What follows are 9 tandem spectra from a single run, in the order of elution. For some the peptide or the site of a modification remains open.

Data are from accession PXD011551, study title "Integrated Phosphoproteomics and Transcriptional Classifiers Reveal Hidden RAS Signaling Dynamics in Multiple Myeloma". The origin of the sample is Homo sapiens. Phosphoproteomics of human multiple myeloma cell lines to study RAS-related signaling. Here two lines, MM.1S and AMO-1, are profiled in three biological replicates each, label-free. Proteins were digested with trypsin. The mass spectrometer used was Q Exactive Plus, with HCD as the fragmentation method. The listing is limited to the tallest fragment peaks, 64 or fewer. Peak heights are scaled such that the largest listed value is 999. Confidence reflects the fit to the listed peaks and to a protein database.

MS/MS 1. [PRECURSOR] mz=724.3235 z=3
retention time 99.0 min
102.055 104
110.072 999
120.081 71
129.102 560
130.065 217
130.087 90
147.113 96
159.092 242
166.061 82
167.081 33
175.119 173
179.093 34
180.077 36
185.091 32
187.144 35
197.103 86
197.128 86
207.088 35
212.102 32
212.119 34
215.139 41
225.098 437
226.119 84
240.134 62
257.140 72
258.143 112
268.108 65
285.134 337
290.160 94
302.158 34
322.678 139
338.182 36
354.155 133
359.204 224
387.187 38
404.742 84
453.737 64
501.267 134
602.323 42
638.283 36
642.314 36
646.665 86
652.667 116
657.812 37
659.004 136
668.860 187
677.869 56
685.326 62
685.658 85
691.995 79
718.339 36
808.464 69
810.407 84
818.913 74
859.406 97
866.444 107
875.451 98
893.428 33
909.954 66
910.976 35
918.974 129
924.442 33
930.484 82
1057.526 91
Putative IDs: {"HSLS(+79.97)GSSPGMKDIPRT(+79.97)PSR at M+1": 0.40, "HSLSGSS(+79.97)PGMKDIPRT(+79.97)PSR at M+1": 0.35, "HSLSGS(+79.97)SPGMKDIPRT(+79.97)PSR at M+1": 0.10, "another sequence or form": 0.15}
Positional isomers that this scan does not fully resolve.
Protein match: Serine/arginine repetitive matrix protein 2 (SRRM2, Q9UQ35)
Matched peaks, assuming the first:
102.055 104 ?
110.072 999 H immonium
120.081 71 ?
129.102 560 ?
130.065 217 ?
130.087 90 ?
147.113 96 ?
159.092 242 ?
166.061 82 ?
167.081 33 ?
175.119 173 y1
179.093 34 ?
180.077 36 ?
185.091 32 ?
187.144 35 ?
197.103 86 a2
197.128 86 ?
207.088 35 b2-H2O
212.102 32 ?
212.119 34 ?
215.139 41 ?
225.098 437 b2
226.119 84 ?
240.134 62 ?
257.140 72 ?
258.143 112 ?
268.108 65 ?
285.134 337 ?
290.160 94 ?
302.158 34 ?
322.678 139 ?
338.182 36 b3
354.155 133 ?
359.204 224 y3
387.187 38 ?
404.742 84 y7-H3PO4 2+
453.737 64 ?
501.267 134 ?
602.323 42 ?
638.283 36 b7-H3PO4
642.314 36 ?
646.665 86 ?
652.667 116 ?
657.812 37 ?
659.004 136 ?
668.860 187 y12-H3PO4 2+
677.869 56 ?
685.326 62 ?
685.658 85 ?
691.995 79 ?
718.339 36 ?
808.464 69 ?
810.407 84 ?
818.913 74 ?
859.406 97 ?
866.444 107 ?
875.451 98 ?
893.428 33 ?
909.954 66 ?
910.976 35 ?
918.974 129 ?
924.442 33 y17-H3PO4 2+
930.484 82 ?
1057.526 91 ?

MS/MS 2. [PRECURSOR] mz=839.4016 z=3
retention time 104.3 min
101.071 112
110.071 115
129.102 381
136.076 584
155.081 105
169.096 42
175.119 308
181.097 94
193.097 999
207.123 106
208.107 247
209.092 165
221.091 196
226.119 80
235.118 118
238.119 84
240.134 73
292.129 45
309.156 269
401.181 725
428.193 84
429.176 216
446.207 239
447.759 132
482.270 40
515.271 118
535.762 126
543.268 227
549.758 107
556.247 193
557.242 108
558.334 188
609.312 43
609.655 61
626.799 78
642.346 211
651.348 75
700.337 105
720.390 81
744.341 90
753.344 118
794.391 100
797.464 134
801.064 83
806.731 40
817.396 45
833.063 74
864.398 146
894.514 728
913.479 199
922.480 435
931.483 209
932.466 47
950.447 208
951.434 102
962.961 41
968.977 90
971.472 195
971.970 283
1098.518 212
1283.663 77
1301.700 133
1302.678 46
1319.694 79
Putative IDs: {"QPGYQPPNPHPGPSS(+79.97)PPAAPASKR at M+1": 0.85, "another sequence or form": 0.15}
Chemical formula: C108H164N33O35P | Protein match: Ribonuclease P protein subunit p25 (RPP25, Q9BUL9) | Order taken from the database: Q1-P2, G3-Y4, P6-N8, P9-H10, P11-S15, P17-A19, P20-K23
Matched peaks:
101.071 112 a1
110.071 115 H immonium
129.102 381 ?
136.076 584 Y immonium
155.081 105 internal-PG
169.096 42 internal-PA
175.119 308 y1
181.097 94 ?
193.097 999 internal-GY-CO
207.123 106 internal-PH-CO
208.107 247 b2-H2O
209.092 165 b2-NH3
221.091 196 internal-GY
226.119 80 b2
235.118 118 internal-PH
238.119 84 ?
240.134 73 internal-PAA
292.129 45 internal-YQ
309.156 269 internal-PPN
401.181 725 ?
428.193 84 b4-H2O
429.176 216 b4-NH3
446.207 239 b4
447.759 132 y9 2+
482.270 40 y10-H3PO4 2+
515.271 118 ?
535.762 126 ?
543.268 227 internal-PPNPH
549.758 107 b10-H2O 2+
556.247 193 b5-H2O
557.242 108 b5-NH3
558.334 188 y5
609.312 43 ?
609.655 61 ?
626.799 78 b12-H2O 2+
642.346 211 ?
651.348 75 y14-H3PO4 2+
700.337 105 y14 2+
720.390 81 ?
744.341 90 ?
753.344 118 ?
794.391 100 ?
797.464 134 y8
801.064 83 ?
806.731 40 ?
817.396 45 y16 2+
833.063 74 precursor-H2O 3+
864.398 146 b8-H2O
894.514 728 y9
913.479 199 ?
922.480 435 y19-H3PO4 2+
931.483 209 ?
932.466 47 ?
950.447 208 ?
951.434 102 ?
962.961 41 y19-NH3 2+
968.977 90 ?
971.472 195 y19 2+
971.970 283 y19 2+ isotope
1098.518 212 b10-H2O
1283.663 77 ?
1301.700 133 y14-H3PO4
1302.678 46 ?
1319.694 79 ?

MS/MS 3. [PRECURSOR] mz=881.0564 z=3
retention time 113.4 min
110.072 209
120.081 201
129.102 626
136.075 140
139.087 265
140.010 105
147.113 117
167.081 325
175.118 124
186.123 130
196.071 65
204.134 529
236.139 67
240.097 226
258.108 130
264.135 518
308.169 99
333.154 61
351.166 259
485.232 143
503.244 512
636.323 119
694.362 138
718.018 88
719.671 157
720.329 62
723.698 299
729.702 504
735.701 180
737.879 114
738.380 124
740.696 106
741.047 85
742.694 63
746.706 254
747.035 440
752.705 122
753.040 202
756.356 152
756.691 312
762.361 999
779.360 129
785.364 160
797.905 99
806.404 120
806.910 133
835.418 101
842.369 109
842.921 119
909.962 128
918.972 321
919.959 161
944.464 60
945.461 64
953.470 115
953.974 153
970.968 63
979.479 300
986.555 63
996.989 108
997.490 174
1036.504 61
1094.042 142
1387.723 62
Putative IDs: {"TSS(+79.97)PPSS(+79.97)PQHSPALRDFGKPSDGK at M+1": 0.55, "TS(+79.97)SPPSS(+79.97)PQHSPALRDFGKPSDGK at M+1": 0.20, "T(+79.97)SSPPSS(+79.97)PQHSPALRDFGKPSDGK at M+1": 0.10, "another sequence or form": 0.15}
Positional isomers that this scan does not fully resolve.
Protein match: PR domain zinc finger protein 2 (PRDM2, Q13029)
Matched peaks, assuming the first:
110.072 209 H immonium
120.081 201 F immonium
129.102 626 y1-H2O
136.075 140 ?
139.087 265 ?
140.010 105 ?
147.113 117 y1
167.081 325 ?
175.118 124 ?
186.123 130 y2-H2O
196.071 65 ?
204.134 529 y2
236.139 67 ?
240.097 226 ?
258.108 130 b3-H3PO4
264.135 518 ?
308.169 99 ?
333.154 61 ?
351.166 259 ?
485.232 143 y5-H2O
503.244 512 y5
636.323 119 ?
694.362 138 y13 2+
718.018 88 ?
719.671 157 ?
720.329 62 ?
723.698 299 ?
729.702 504 ?
735.701 180 ?
737.879 114 y14 2+
738.380 124 y14 2+ isotope
740.696 106 ?
741.047 85 ?
742.694 63 ?
746.706 254 ?
747.035 440 ?
752.705 122 ?
753.040 202 ?
756.356 152 ?
756.691 312 ?
762.361 999 y21 3+
779.360 129 ?
785.364 160 ?
797.905 99 y15-NH3 2+
806.404 120 y15 2+
806.910 133 y15 2+ isotope
835.418 101 y8
842.369 109 ?
842.921 119 ?
909.962 128 y17-H2O 2+
918.972 321 y17 2+
919.959 161 ?
944.464 60 ?
945.461 64 ?
953.470 115 y18-H3PO4 2+
953.974 153 y18-H3PO4 2+ isotope
970.968 63 ?
979.479 300 ?
986.555 63 ?
996.989 108 y19-H3PO4 2+
997.490 174 y19-H3PO4 2+ isotope
1036.504 61 ?
1094.042 142 y21-H3PO4 2+
1387.723 62 y13

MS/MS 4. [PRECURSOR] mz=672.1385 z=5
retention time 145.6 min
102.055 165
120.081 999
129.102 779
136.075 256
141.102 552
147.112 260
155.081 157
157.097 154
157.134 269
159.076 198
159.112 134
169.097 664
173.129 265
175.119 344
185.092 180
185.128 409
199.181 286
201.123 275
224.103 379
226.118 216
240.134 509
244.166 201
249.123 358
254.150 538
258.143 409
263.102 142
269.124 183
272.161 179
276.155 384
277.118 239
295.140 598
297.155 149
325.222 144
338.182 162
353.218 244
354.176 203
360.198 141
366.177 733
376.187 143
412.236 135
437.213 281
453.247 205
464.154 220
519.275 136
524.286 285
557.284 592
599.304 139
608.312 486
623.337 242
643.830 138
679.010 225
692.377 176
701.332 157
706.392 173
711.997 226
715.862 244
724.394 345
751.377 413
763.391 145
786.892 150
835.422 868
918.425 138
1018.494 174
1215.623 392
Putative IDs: {"LASVPAGGAVAVS(+79.97)AAPGSAAPAAGSAPAAAEEKKDEK at M+2": 0.60, "LASVPAGGAVAVSAAPGS(+79.97)AAPAAGSAPAAAEEKKDEK at M+2": 0.30}
Positional isomers that this scan does not fully resolve.
Protein match: Large ribosomal subunit protein P2 (RPLP2, P05387)
Matched peaks, assuming the first:
102.055 165 E immonium
120.081 999 ?
129.102 779 y1-H2O
136.075 256 ?
141.102 552 ?
147.112 260 y1
155.081 157 ?
157.097 154 ?
157.134 269 a2
159.076 198 ?
159.112 134 ?
169.097 664 ?
173.129 265 ?
175.119 344 ?
185.092 180 ?
185.128 409 b2
199.181 286 ?
201.123 275 ?
224.103 379 ?
226.118 216 internal-PAG
240.134 509 internal-AAP
244.166 201 a3
249.123 358 ?
254.150 538 b3-H2O
258.143 409 y2-H2O
263.102 142 ?
269.124 183 ?
272.161 179 b3
276.155 384 y2
277.118 239 ?
295.140 598 ?
297.155 149 internal-AAPG
325.222 144 ?
338.182 162 ?
353.218 244 b4-H2O
354.176 203 internal-PAGGA
360.198 141 ?
366.177 733 ?
376.187 143 ?
412.236 135 ?
437.213 281 ?
453.247 205 internal-PAGGAV
464.154 220 ?
519.275 136 y4
524.286 285 ?
557.284 592 y17 3+
599.304 139 y11-H2O 2+
608.312 486 y11 2+
623.337 242 ?
643.830 138 y12 2+
679.010 225 ?
692.377 176 ?
701.332 157 ?
706.392 173 b9-H2O
711.997 226 ?
715.862 244 y14 2+
724.394 345 b9
751.377 413 y15 2+
763.391 145 ?
786.892 150 y16 2+
835.422 868 y17 2+
918.425 138 ?
1018.494 174 y22-NH3 2+
1215.623 392 y11

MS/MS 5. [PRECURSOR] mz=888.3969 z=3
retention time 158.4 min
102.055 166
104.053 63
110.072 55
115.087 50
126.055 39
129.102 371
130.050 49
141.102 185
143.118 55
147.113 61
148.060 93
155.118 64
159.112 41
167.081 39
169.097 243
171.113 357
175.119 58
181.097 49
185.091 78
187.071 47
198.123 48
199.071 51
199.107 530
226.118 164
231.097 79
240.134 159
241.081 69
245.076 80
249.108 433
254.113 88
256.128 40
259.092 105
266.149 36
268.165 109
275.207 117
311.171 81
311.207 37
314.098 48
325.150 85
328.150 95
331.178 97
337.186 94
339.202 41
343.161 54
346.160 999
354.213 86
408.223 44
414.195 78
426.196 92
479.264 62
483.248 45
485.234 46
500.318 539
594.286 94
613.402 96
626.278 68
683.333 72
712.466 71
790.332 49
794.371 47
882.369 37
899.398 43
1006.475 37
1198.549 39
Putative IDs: {"VAPAPAAADAEVEQTDAES(+79.97)KDAVPTE at M+1": 0.50, "VAPAPAAADAEVEQT(+79.97)DAESKDAVPTE at M+1": 0.10, "another sequence or form": 0.40}
Positional isomers that this scan does not fully resolve.
Matched peaks, assuming the first:
102.055 166 E immonium
104.053 63 ?
110.072 55 ?
115.087 50 ?
126.055 39 ?
129.102 371 ?
130.050 49 y1-H2O
141.102 185 ?
143.118 55 a2
147.113 61 ?
148.060 93 y1
155.118 64 ?
159.112 41 ?
167.081 39 ?
169.097 243 ?
171.113 357 b2
175.119 58 ?
181.097 49 ?
185.091 78 ?
187.071 47 ?
198.123 48 ?
199.071 51 ?
199.107 530 ?
226.118 164 ?
231.097 79 y2-H2O
240.134 159 internal-APA
241.081 69 ?
245.076 80 ?
249.108 433 y2
254.113 88 ?
256.128 40 ?
259.092 105 ?
266.149 36 internal-PAP
268.165 109 b3
275.207 117 ?
311.171 81 internal-APAA
311.207 37 a4
314.098 48 ?
325.150 85 ?
328.150 95 y3-H2O
331.178 97 ?
337.186 94 internal-APAP
339.202 41 b4
343.161 54 ?
346.160 999 y3
354.213 86 ?
408.223 44 internal-PAPAA
414.195 78 ?
426.196 92 internal-PAAAD
479.264 62 internal-PAPAAA
483.248 45 ?
485.234 46 ?
500.318 539 ?
594.286 94 ?
613.402 96 ?
626.278 68 ?
683.333 72 ?
712.466 71 ?
790.332 49 ?
794.371 47 ?
882.369 37 ?
899.398 43 ?
1006.475 37 ?
1198.549 39 ?

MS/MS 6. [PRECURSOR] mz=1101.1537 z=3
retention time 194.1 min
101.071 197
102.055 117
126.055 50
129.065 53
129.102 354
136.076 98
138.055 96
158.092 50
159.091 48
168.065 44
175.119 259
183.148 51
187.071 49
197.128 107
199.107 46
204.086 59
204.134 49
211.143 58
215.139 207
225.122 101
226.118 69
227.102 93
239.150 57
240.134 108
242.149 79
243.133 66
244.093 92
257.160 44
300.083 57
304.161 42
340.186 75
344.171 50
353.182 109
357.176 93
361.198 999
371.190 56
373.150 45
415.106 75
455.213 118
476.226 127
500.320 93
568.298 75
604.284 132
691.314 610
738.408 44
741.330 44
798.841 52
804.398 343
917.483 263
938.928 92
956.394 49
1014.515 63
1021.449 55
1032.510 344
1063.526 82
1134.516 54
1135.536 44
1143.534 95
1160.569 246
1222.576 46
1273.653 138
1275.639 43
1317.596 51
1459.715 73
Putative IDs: {"ELQKKEEENADS(+79.97)DDEGELQDLLSQDWR at M+2": 0.98}
Chemical formula: C133H208N37O59P | Protein match: Zinc finger protein 830 (ZNF830, Q96NB3) | Order taken from the database: E1-L2, K4-E8, N9-E15, G16-E17
Matched peaks:
101.071 197 Q immonium
102.055 117 a1
126.055 50 ?
129.065 53 ?
129.102 354 ?
136.076 98 ?
138.055 96 ?
158.092 50 y1-NH3
159.091 48 W immonium
168.065 44 ?
175.119 259 y1
183.148 51 ?
187.071 49 internal-AD
197.128 107 ?
199.107 46 ?
204.086 59 ?
204.134 49 ?
211.143 58 ?
215.139 207 a2
225.122 101 b2-H2O
226.118 69 ?
227.102 93 ?
239.150 57 ?
240.134 108 ?
242.149 79 internal-LQ
243.133 66 b2
244.093 92 internal-EN
257.160 44 internal-QK
300.083 57 ?
304.161 42 ?
340.186 75 ?
344.171 50 y2-NH3
353.182 109 b3-H2O
357.176 93 internal-LQD
361.198 999 y2
371.190 56 b3
373.150 45 ?
415.106 75 ?
455.213 118 ?
476.226 127 y3
500.320 93 ?
568.298 75 ?
604.284 132 y4
691.314 610 y5
738.408 44 b6-H2O
741.330 44 ?
798.841 52 ?
804.398 343 y6
917.483 263 y7
938.928 92 ?
956.394 49 ?
1014.515 63 b8
1021.449 55 b18-H3PO4 2+
1032.510 344 y8
1063.526 82 ?
1134.516 54 ?
1135.536 44 ?
1143.534 95 y9-NH3
1160.569 246 y9
1222.576 46 ?
1273.653 138 y10
1275.639 43 ?
1317.596 51 ?
1459.715 73 y12

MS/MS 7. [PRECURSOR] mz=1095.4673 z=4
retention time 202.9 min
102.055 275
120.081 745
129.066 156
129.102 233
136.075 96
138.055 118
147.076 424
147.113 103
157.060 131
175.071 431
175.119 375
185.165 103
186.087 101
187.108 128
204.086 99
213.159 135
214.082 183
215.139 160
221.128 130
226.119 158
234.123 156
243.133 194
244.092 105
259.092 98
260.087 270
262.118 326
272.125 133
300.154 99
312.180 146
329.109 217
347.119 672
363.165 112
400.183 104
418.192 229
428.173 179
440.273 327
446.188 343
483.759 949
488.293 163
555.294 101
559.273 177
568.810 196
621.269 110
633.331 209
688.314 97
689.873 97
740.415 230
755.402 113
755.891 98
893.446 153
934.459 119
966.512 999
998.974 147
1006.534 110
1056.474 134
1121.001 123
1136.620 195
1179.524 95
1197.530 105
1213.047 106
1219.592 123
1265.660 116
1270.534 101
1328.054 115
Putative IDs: {"SSGDVLETFNFLENADDS(+79.97)DEDEENDMIEGIPEGKDKHR at M+2": 0.95}
Chemical formula: C178H271N48O77PS | Protein match: Striatin-3 (STRN3, Q13033) | Order taken from the database: G3-D4, T8-F11, L12-D19, E20-D21, E23-D25, G29-I30, P31-E32, G33-K34
Matched peaks:
102.055 275 E immonium
120.081 745 F immonium
129.066 156 ?
129.102 233 ?
136.075 96 ?
138.055 118 ?
147.076 424 a2
147.113 103 ?
157.060 131 b2-H2O
175.071 431 b2
175.119 375 y1
185.165 103 internal-VL-CO
186.087 101 internal-NA
187.108 128 ?
204.086 99 ?
213.159 135 internal-VL
214.082 183 b3-H2O
215.139 160 internal-LE-CO
221.128 130 ?
226.119 158 ?
234.123 156 internal-FN-CO
243.133 194 internal-LE
244.092 105 internal-EN
259.092 98 internal-EE
260.087 270 internal-SGD
262.118 326 internal-FN
272.125 133 internal-GDV
300.154 99 internal-IEG
312.180 146 y2
329.109 217 b4-H2O
347.119 672 b4
363.165 112 internal-TFN
400.183 104 ?
418.192 229 a5
428.173 179 b5-H2O
440.273 327 y3
446.188 343 b5
483.759 949 y8 2+
488.293 163 ?
555.294 101 y4
559.273 177 b6
568.810 196 y10 2+
621.269 110 ?
633.331 209 y11 2+
688.314 97 b7
689.873 97 y12 2+
740.415 230 y6
755.402 113 y13 2+
755.891 98 ?
893.446 153 ?
934.459 119 y16 2+
966.512 999 y8
998.974 147 y17 2+
1006.534 110 ?
1056.474 134 ?
1121.001 123 y19 2+
1136.620 195 y10
1179.524 95 b11-H2O
1197.530 105 b11
1213.047 106 ?
1219.592 123 ?
1265.660 116 y11
1270.534 101 y22-H3PO4 2+
1328.054 115 y23-H3PO4 2+

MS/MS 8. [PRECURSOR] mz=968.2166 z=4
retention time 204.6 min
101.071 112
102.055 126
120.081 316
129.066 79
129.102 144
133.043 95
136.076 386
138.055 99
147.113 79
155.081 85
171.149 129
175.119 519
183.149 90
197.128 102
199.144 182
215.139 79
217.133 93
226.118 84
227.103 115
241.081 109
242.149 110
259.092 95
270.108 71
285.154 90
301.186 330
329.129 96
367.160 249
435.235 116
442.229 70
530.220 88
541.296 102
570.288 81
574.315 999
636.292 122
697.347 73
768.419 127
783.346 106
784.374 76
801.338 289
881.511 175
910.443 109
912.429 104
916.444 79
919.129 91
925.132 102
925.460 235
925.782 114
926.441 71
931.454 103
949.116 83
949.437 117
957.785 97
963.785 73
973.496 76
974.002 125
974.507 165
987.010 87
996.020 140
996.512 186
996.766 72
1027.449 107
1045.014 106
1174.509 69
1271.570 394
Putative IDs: {"VVLGDGVQLPPGDYSTT(+79.97)PGGT(+79.97)LFSTTPGGTRIIYDR at M+2": 0.10, "VVLGDGVQLPPGDYSTT(+79.97)PGGTLFS(+79.97)TTPGGTRIIYDR at M+2": 0.10, "VVLGDGVQLPPGDYSTT(+79.97)PGGTLFSTT(+79.97)PGGTRIIYDR at M+2": 0.10, "another sequence or form": 0.70}
Positional isomers that this scan does not fully resolve.
Matched peaks, assuming the first:
101.071 112 Q immonium
102.055 126 ?
120.081 316 F immonium
129.066 79 ?
129.102 144 ?
133.043 95 ?
136.076 386 Y immonium
138.055 99 ?
147.113 79 ?
155.081 85 ?
171.149 129 a2
175.119 519 y1
183.149 90 ?
197.128 102 ?
199.144 182 b2
215.139 79 ?
217.133 93 ?
226.118 84 ?
227.103 115 ?
241.081 109 ?
242.149 110 ?
259.092 95 ?
270.108 71 internal-PGD
285.154 90 internal-GVQ
301.186 330 ?
329.129 96 ?
367.160 249 internal-PPGD
435.235 116 ?
442.229 70 ?
530.220 88 ?
541.296 102 b6
570.288 81 ?
574.315 999 y10 2+
636.292 122 ?
697.347 73 ?
768.419 127 b8
783.346 106 ?
784.374 76 ?
801.338 289 ?
881.511 175 b9
910.443 109 ?
912.429 104 ?
916.444 79 ?
919.129 91 ?
925.132 102 ?
925.460 235 ?
925.782 114 ?
926.441 71 ?
931.454 103 ?
949.116 83 ?
949.437 117 ?
957.785 97 ?
963.785 73 ?
973.496 76 ?
974.002 125 ?
974.507 165 ?
987.010 87 ?
996.020 140 y19-H3PO4 2+
996.512 186 ?
996.766 72 ?
1027.449 107 ?
1045.014 106 y19 2+
1174.509 69 ?
1271.570 394 ?

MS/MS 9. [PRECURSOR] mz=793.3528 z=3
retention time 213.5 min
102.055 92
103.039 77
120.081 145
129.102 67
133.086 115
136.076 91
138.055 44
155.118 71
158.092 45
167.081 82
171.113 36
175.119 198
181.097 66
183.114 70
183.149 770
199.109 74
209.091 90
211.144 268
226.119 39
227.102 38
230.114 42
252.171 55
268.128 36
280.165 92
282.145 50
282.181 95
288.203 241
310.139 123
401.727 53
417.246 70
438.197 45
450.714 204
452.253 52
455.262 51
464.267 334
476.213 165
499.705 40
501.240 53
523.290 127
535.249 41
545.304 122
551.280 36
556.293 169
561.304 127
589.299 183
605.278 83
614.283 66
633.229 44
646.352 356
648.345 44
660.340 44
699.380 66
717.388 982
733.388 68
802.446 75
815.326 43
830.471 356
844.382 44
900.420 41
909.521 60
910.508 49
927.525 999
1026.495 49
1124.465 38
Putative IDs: {"EPT(+79.97)PSIAS(+79.97)DIS(+79.97)LPIATQELR": 0.40, "EPT(+79.97)PS(+79.97)IASDIS(+79.97)LPIATQELR": 0.30, "EPT(+79.97)PS(+79.97)IAS(+79.97)DISLPIATQELR": 0.20, "EPTPS(+79.97)IAS(+79.97)DIS(+79.97)LPIATQELR": 0.10}
Positional isomers that this scan does not fully resolve.
Protein match: Extended synaptotagmin-2 (ESYT2, A0FGR8)
Matched peaks, assuming the first:
102.055 92 a1
103.039 77 ?
120.081 145 ?
129.102 67 ?
133.086 115 ?
136.076 91 ?
138.055 44 ?
155.118 71 ?
158.092 45 y1-NH3
167.081 82 ?
171.113 36 ?
175.119 198 y1
181.097 66 ?
183.114 70 ?
183.149 770 internal-LP-CO
199.109 74 a2
209.091 90 b2-H2O
211.144 268 internal-LP
226.119 39 ?
227.102 38 b2
230.114 42 internal-TQ
252.171 55 ?
268.128 36 ?
280.165 92 ?
282.145 50 ?
282.181 95 internal-PIA
288.203 241 y2
310.139 123 b3-H3PO4
401.727 53 ?
417.246 70 y3
438.197 45 ?
450.714 204 ?
452.253 52 ?
455.262 51 y8-H2O 2+
464.267 334 y8 2+
476.213 165 ?
499.705 40 ?
501.240 53 ?
523.290 127 ?
535.249 41 ?
545.304 122 y4
551.280 36 ?
556.293 169 ?
561.304 127 ?
589.299 183 ?
605.278 83 ?
614.283 66 ?
633.229 44 ?
646.352 356 y5
648.345 44 ?
660.340 44 ?
699.380 66 y6-H2O
717.388 982 y6
733.388 68 ?
802.446 75 ?
815.326 43 ?
830.471 356 y7
844.382 44 ?
900.420 41 ?
909.521 60 y8-H2O
910.508 49 y8-NH3
927.525 999 y8
1026.495 49 ?
1124.465 38 ?